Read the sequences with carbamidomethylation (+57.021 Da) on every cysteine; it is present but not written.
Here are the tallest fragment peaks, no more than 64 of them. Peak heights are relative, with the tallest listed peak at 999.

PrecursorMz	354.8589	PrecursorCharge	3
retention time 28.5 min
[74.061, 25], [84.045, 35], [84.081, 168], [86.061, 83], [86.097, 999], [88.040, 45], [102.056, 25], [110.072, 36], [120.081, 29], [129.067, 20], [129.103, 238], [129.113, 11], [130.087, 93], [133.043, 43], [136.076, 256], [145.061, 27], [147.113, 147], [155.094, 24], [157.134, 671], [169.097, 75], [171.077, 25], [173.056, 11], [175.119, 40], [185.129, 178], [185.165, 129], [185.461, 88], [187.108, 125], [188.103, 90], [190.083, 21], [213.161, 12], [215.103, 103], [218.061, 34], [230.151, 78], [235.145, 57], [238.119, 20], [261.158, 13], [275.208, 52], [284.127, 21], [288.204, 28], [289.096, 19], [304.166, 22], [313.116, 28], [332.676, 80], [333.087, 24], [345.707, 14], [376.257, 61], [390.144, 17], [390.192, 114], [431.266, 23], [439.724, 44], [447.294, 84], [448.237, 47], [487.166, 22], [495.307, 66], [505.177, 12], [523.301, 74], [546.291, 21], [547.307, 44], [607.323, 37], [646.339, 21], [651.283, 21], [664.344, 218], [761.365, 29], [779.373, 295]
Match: ALVDGCATKK
Estimated confidence: 99%
Modifications: only the fixed ones
Chemical formula: C44H79N13O15S
Calculated mass: 1061.5539 Da
Mass error: +0.9 ppm
Explained intensity: 76%
From protein: Collagen alpha-1(V) chain (COL5A1, P20908)
Organism: Homo sapiens
Neutral mass: 1061.555 Da
Residues whose order the peaks leave open: A1-L2
Fragment matches: L/I immonium (86.10); a(2) (157.13); y(7) (779.37); y(1)-H2O (129.10); y(6) (664.34); b(2) (185.13); K-NH3 immonium (84.08); y(1) (147.11); internal-LV-CO (185.17); internal-VD-CO (187.11); y(7)++ (390.19); internal-VD (215.10); y(1)-NH3 (130.09); y(4) (447.29); y(6)++ (332.68); internal-TK (230.15); y(3) (376.26); y(2) (275.21); D immonium (88.04); y(8)++ (439.72); C(cam) immonium (133.04); y(5) (607.32); internal-GC (218.06); y(7)-H2O (761.37); internal-DG-CO (145.06); y(1)++ (74.06); internal-DGC (333.09); y(5)++ (304.17); y(6)-H2O (646.34); internal-GCA (289.10); internal-GCAT (390.14); internal-LV (213.16); internal-DG (173.06)

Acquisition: Species sampled: Homo sapiens. Digestion of the proteins employed trypsin. MS2 fragmentation method: HCD.